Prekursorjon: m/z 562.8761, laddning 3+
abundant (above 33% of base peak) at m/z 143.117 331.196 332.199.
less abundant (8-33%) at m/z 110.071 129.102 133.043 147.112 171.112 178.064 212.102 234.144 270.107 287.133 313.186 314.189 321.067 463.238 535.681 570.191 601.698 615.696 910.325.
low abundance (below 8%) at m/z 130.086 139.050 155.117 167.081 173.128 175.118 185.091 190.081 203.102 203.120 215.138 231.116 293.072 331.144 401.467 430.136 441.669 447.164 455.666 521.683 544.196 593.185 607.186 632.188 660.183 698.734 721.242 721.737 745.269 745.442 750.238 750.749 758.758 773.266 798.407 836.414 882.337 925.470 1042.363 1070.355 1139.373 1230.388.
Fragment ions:
| m/z | ion |
|---|---|
| 190.081 | y2+ +NG |
| 287.133 | y3+ +P |
| 447.164 | y4+ +C[Carbamidomethyl] |
| 758.758 | y12++ |
| 171.112 | b2+ +AV |
| 331.144 | b3+ +C[Carbamidomethyl] |
| 270.107 | y3-NH3+ |
| 430.136 | y4-NH3+ |
| 143.117 | a2+ |
| 110.071 | H immonium |
| 133.043 | C(cam) immonium |
Candidates: {"AVC[Carbamidomethyl]C[Carbamidomethyl]SDHIHC[Carbamidomethyl]C[Carbamidomethyl]PNG": "85%"}
Mods: carbamidomethylation on C3, carbamidomethylation on C4, carbamidomethylation on C10 and carbamidomethylation on C11; Elemental formula: C64H99N23O23S4; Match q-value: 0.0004; Source protein: Progranulin-like (LOC116298313, A0A6P8IC93); Protein positions: 154-167; Measured neutral mass: 1685.606 Da; Peptide ends: one end was not made by the enzyme

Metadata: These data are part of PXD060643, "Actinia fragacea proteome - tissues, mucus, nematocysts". The sample derives from Actinia fragacea. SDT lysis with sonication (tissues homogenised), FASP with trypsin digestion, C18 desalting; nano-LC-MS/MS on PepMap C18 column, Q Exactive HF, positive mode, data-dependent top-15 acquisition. Experimental condition: extract: SDT buffer protein extract, trypsin digest. enzyme=trypsin. Peptides were fragmented with HCD and the spectra were recorded on Q Exactive HF.